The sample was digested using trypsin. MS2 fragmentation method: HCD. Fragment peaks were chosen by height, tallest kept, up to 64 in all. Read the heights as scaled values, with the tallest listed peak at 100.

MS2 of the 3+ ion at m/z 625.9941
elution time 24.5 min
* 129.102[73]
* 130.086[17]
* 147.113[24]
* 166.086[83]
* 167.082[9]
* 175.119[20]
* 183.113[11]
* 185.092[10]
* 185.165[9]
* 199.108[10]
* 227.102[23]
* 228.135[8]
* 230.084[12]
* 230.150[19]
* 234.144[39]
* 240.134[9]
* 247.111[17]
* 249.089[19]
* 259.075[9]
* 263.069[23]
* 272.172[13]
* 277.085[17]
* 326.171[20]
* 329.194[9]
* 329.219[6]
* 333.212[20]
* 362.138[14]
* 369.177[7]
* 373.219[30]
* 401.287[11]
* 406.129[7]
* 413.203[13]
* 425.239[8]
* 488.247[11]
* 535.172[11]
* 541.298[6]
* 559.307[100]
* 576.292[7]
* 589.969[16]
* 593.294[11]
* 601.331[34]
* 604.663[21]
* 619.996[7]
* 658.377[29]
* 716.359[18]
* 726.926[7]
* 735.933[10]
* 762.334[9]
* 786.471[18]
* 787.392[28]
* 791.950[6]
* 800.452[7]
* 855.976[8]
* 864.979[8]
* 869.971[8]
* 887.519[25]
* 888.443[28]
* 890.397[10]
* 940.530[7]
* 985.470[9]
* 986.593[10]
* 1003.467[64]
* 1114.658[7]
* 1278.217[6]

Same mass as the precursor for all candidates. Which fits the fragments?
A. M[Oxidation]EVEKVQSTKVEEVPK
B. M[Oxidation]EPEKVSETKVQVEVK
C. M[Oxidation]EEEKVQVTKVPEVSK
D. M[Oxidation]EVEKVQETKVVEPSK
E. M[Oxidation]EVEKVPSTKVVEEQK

C - M[Oxidation]EEEKVQVTKVPEVSK.

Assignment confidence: 0.99
Marked peaks:
147.113	y1 +K
234.144	y2 +S
333.212	y3 +V
559.307	y5 +PE
658.377	y6 +V
786.471	y7 +K
887.519	y8 +T
986.593	y9 +V
1114.658	y10 +Q
735.933	y13^2+ +EKV
800.452	y14^2+ +E
864.979	y15^2+ +E
277.085	b2 +M[Oxidation]E
406.129	b3 +E
535.172	b4 +E
762.334	b6 +KV
890.397	b7 +Q
129.102	y1-H2O
130.086	y1-NH3
541.298	y5-H2O
726.926	y13-H2O^2+
791.950	y14-NH3^2+
855.976	y15-H2O^2+
259.075	b2-H2O
249.089	a2
604.663	precursor-CH4SO^3+
619.996	precursor-H2O^3+
326.171	int VPE
329.219	int VTK
413.203	int PEVS
425.239	int VPEV